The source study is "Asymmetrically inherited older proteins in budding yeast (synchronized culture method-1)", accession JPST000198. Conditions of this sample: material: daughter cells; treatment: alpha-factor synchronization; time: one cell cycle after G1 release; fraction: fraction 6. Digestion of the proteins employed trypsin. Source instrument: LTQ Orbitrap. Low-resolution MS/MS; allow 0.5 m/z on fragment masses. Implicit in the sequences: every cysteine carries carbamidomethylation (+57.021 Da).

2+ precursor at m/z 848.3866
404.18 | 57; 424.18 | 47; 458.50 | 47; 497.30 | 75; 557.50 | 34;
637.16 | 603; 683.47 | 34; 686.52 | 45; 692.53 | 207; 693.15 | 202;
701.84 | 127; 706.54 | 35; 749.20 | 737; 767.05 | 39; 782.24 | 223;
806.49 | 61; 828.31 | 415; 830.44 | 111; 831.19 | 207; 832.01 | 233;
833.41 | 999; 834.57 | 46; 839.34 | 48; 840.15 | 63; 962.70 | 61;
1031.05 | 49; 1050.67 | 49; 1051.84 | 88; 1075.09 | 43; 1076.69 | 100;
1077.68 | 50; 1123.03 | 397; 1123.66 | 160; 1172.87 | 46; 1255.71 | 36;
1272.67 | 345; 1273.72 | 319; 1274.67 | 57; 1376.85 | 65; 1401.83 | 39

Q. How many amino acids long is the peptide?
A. 14 residues in total.

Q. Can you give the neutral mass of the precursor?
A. 1694.759 Da, found by subtracting 1.00728 from the m/z and multiplying the difference by 2.

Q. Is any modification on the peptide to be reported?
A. No modifications to list.

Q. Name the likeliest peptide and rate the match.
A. YMEPVNEFEVHSSK
Conf.: almost certain

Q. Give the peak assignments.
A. b(3) 424.18, y(4) 458.50, y(5) 557.50, y(11)++ 637.16, y(6) 686.52, y(12)-H2O++ 692.53, a(6) 706.54, y(7) 833.41, y(7) iso1 834.57, y(8) 962.70, y(9) 1076.69, y(9) iso1 1077.68, y(11)-NH3 1255.71, y(11) 1272.67, y(11) iso1 1273.72, y(12) 1401.83

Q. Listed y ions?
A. y4, y5, y6, y7, y8, y9, y11 and y12.

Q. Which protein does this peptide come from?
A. Oxysterol-binding protein homolog 3 (OSH3, P38713), residues 813 to 826.